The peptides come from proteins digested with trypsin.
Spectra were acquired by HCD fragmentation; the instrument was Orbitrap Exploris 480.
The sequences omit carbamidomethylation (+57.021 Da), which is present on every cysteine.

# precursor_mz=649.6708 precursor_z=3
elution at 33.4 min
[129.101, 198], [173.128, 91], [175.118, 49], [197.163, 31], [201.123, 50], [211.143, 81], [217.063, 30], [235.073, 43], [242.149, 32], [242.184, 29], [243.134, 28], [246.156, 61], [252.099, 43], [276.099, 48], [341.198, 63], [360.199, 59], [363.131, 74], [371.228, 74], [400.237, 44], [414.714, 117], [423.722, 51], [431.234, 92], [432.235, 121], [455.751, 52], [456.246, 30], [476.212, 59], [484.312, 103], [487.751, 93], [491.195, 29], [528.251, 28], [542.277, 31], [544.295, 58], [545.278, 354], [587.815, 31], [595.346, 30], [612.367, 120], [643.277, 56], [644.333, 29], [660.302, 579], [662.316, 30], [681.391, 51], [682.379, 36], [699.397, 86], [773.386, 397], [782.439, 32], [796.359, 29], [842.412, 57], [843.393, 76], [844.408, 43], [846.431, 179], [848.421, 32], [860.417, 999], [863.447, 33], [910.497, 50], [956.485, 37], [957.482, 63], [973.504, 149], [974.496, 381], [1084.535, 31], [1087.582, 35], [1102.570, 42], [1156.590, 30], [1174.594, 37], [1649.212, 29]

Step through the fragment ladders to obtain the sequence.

The neutral mass is 1945.991 Da for the 3+ precursor at m/z 649.6708.

The y series is read from the C-terminus and starts from water plus a proton (19.018):
y1 175.118: +156.100 = R
y2 246.156: +71.038 = A
y3 360.199: +114.043 = N
y4 431.234: +71.035 = A
y5 545.278: +114.044 = N
y6 660.302: +115.024 = D
y7 773.386: +113.084 = L/I
y8 860.417: +87.031 = S
y9 973.504: +113.087 = L/I
The whole peptide (MH+) lies 973.49 above the last y ion, matching a gap that this step does not resolve

For the b series, read from the N-terminus and start from a proton (1.007):
b2 242.184: +241.177 = a gap that fits K + L/I (order open)
b3 371.228: +129.044 = E
b4 484.312: +113.084 = L/I
b5 612.367: +128.055 = Q
b6 699.397: +87.030 = S
b7 846.431: +147.034 = M(+15.99)
b8 974.496: +128.065 = Q
b9 1087.582: +113.086 = L/I

Together the steps give (241.177 Da)ELQSM[Oxidation]QLSLDNANAR, with each open stretch written as its mass. L is written for L/I.

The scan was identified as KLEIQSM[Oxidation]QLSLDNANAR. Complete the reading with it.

241.177: KL, 241.179 by calculation
Total: 1945.989 Da calculated, 1945.991 Da from the precursor.

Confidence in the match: very strong
Fragment assignments: int LS-CO 173.128, y1 175.118, int LS 201.123, int SM[Oxidation]-H2O 217.063, int SM[Oxidation] 235.073, int IQ 242.149, b2 242.184, int LE 243.134, y2 246.156, int M[Oxidation]Q 276.099, b6-H2O 2+ 341.198, y3 360.199, int QSM[Oxidation] 363.131, b3 371.228, b7-H2O 2+ 414.714, b7 2+ 423.722, y4 431.234, b4 484.312, b8 2+ 487.751, y5-NH3 528.251, y10-H2O 2+ 542.277, b9 2+ 544.295, y5 545.278, b10 2+ 587.815, b5-NH3 595.346, b5 612.367, y6-NH3 643.277, y6 660.302, b6-H2O 681.391, b6-NH3 682.379, b6 699.397, y7 773.386, b7-CH4SO 782.439, y8-H2O 842.412, y8-NH3 843.393, y15-H2O 2+ 844.408, b7 846.431, y8 860.417, b8-CH4SO 910.497, b8-H2O 956.485, b8-NH3 957.482, y9 973.504, b8 974.496, y10-NH3 1084.535, b9 1087.582, b10-H2O 1156.590, b10 1174.594